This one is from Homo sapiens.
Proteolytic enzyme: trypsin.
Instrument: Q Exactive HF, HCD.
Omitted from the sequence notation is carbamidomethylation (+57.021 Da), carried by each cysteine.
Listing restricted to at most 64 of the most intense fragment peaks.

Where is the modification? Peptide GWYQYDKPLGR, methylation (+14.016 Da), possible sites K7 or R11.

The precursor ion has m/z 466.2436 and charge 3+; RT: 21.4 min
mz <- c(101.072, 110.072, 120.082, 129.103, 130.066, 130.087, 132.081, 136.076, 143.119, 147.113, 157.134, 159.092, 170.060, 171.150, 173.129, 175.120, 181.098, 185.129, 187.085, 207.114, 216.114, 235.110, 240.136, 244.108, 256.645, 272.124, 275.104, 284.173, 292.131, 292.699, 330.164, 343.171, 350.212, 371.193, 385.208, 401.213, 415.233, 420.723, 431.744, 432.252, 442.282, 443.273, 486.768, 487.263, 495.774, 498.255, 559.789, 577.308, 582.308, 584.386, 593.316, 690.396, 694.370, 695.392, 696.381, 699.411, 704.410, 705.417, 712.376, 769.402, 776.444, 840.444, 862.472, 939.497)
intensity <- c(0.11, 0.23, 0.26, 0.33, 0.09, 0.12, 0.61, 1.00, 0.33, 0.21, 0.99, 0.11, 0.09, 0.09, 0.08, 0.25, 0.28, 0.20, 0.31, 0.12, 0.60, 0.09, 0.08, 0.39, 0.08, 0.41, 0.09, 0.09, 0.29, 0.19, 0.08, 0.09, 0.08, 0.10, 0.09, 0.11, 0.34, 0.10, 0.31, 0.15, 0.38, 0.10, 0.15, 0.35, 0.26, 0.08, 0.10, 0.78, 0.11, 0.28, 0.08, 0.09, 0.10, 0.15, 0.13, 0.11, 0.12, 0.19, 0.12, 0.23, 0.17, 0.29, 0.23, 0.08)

The modification is placed on K7, which gives GWYQYDK[Methyl]PLGR. A modification at K7 accounts for y1 at 175.120 and y4 at 442.282, whereas one at R11 does not.

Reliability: 90%
What each peak is:
101.07: imm Q
136.08: imm Y
159.09: imm W
175.12: y1
216.11: a2
244.11: b2
292.70: y5^2
350.21: y6^2
385.21: y9^3
431.74: y7^2
442.28: y4
486.77: y8-H2O^2
487.26: y8-NH3^2
495.77: y8^2
577.31: y9^2
584.39: y5
699.41: y6
862.47: y7